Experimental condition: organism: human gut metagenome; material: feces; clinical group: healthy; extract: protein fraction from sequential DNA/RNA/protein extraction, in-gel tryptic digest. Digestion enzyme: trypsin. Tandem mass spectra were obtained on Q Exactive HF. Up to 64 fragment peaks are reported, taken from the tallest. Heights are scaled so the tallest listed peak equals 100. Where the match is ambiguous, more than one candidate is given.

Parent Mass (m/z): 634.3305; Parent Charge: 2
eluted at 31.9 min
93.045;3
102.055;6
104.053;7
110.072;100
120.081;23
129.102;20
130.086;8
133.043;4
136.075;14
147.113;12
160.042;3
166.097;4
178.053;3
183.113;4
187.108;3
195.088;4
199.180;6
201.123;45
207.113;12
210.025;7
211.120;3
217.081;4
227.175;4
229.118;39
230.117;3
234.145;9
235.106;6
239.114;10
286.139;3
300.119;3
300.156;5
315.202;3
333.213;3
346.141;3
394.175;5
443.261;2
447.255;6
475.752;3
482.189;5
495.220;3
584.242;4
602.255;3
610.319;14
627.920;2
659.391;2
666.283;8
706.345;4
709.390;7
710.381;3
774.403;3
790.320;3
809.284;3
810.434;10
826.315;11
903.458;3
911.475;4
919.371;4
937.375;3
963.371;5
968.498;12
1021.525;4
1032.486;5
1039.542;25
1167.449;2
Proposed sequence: VEAGTTVYNSVK, confident
Mods: none
Error: +0.7 ppm
Share of listed intensity explained: 43%
Backbone bonds with an ion: 9 of 11
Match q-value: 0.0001
Neutral mass: 1266.646 Da
Interpreted peaks: imm. E at 102.055 | y1-H2O at 129.102 | y1-NH3 at 130.086 | imm. Y at 136.075 | y1 at 147.113 | a2 at 201.123 | b2 at 229.118 | b3 at 300.156 | y3-H2O at 315.202 | y3 at 333.213 | y4 at 447.255 | y9-H2O 2+ at 475.752 | y5 at 610.319 | y6 at 709.390 | y7 at 810.434 | y8 at 911.475 | y9 at 968.498 | y10-H2O at 1021.525 | y10 at 1039.542